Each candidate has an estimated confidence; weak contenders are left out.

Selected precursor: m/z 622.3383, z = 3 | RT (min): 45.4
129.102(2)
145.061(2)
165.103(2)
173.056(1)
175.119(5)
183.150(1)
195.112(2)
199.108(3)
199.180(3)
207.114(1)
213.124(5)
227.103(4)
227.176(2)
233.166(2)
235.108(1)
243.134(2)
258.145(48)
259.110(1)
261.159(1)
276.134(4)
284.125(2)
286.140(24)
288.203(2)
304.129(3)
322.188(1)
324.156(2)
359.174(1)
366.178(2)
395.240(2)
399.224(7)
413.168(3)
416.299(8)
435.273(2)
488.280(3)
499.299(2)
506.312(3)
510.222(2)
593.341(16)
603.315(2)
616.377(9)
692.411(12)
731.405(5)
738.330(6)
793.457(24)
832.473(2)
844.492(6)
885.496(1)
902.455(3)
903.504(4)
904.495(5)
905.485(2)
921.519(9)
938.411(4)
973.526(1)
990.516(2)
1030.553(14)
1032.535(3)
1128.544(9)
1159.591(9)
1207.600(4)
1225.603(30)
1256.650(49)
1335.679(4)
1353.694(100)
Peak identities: {"y3": 416.299, "y5": 616.377, "y6": 731.405, "y7": 844.492, "y8": 973.526, "y9": 1030.553, "y10": 1159.591, "y11": 1256.650, "y12": 1353.694, "b1": 173.056, "b2": 286.140, "b3": 399.224, "y1-H2O": 129.102, "y12-H2O": 1335.679, "a1": 145.061, "a2": 258.145, "internal PP": 195.112, "internal PE-CO": 199.108, "internal IL-CO": 199.180, "internal PE": 227.103, "internal IL": 227.176, "internal EL": 243.134, "internal PEG": 284.125, "internal PPE": 324.156, "internal PEGE": 413.168, "internal PPEGE": 510.222}
Proposed sequence: [Carbamidomethyl]-DILIPPEGELDAELRK
ID confidence: probable
Mods: carbamidomethylation on the N-terminus
Calculated monoisotopic mass: 1863.9942 Da
Precursor mass error: -0.6 ppm
Backbone bonds with an ion: 12 of 15
Taxon: Mus musculus

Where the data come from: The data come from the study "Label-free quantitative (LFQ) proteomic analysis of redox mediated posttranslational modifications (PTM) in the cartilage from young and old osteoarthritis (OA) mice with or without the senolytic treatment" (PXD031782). Species of origin: Mus musculus. Sample details: strain: C57BL/6; material: knee joint cartilage; health: osteoarthritis (anterior cruciate ligament transection). The sample was digested using trypsin. The peptides were measured on Q Exactive HF.